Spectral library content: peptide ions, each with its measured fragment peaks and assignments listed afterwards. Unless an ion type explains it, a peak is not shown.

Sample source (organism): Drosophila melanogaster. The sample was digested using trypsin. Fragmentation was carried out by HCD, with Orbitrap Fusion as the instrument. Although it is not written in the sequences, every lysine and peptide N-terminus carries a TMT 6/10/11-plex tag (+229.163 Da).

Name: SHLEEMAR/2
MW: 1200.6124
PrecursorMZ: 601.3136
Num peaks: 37
158.092 19 y1-NH3+
175.119 85 y1+
223.155 6 int HL-CO
229.129 21 y2-NH3+
230.170 79 tag ion
246.156 11 y2+
251.150 10 int HL
259.092 6 int EE
289.207 19 a1+
317.202 38 b1+
348.697 48 b4++
360.170 11 y3-NH3+
372.176 8 int LEE
377.196 48 y3+
404.213 10 b5-H2O++
413.219 100 b5++
426.266 20 a2+
436.250 8 b2-H2O+
443.216 8 y7++
454.261 79 b2+
478.739 13 b6++
506.239 44 y4+
509.235 6 int HLEE
539.350 11 a3+
567.345 37 b3+
592.309 17 parent-H2O++
635.282 26 y5+
668.393 9 a4+
696.388 47 b4+
748.366 37 y6+
797.436 18 a5+
825.431 68 b5+
868.398 5 y7-NH3+
885.425 39 y7+
928.477 9 a6+
956.472 24 b6+
1027.514 5 b7+
ID confidence: 0.99